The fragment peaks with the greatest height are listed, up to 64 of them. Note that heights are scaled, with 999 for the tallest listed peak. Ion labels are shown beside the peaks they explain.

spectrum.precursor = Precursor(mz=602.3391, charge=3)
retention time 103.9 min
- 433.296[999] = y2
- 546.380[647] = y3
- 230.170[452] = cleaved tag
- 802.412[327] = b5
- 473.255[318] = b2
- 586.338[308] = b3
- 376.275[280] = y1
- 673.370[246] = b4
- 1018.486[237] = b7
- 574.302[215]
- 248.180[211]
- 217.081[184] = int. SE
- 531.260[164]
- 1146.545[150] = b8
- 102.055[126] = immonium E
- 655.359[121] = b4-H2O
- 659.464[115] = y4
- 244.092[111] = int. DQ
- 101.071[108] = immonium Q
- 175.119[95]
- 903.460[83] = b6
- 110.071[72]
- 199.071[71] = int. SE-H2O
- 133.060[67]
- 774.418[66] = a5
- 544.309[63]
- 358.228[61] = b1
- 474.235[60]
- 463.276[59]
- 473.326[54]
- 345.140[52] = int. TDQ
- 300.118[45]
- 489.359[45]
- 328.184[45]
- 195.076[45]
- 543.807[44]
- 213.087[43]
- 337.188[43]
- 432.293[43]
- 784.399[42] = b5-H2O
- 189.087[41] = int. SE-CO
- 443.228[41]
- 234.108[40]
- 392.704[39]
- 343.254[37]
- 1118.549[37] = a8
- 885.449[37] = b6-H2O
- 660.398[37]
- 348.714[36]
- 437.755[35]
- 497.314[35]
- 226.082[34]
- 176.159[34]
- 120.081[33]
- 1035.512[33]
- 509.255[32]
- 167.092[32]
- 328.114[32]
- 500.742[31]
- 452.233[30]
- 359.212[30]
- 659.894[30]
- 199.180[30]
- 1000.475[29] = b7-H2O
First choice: (tmt)-QDLSETDQLLGK(tmt)
Confidence: 99%
Other candidates: nothing close
Modified residues: a TMT 6/10/11-plex tag on the N-terminus and a TMT 6/10/11-plex tag on K12
Calculated monoisotopic mass: 1803.9984 Da
Organism: Mus musculus
Order not shown by the fragments: none

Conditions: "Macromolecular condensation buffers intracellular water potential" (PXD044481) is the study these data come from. organism=Mus musculus. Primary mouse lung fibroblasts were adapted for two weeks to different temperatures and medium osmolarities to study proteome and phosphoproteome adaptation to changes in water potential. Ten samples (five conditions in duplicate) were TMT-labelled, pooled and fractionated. The sample: material: primary lung fibroblasts; tmt channels: control, hypoosmotic, hyperosmotic, low temperature, high temperature (duplicates) mixed in one run. Digestion of the proteins employed trypsin. Mass spectrometer Q Exactive, fragmentation HCD.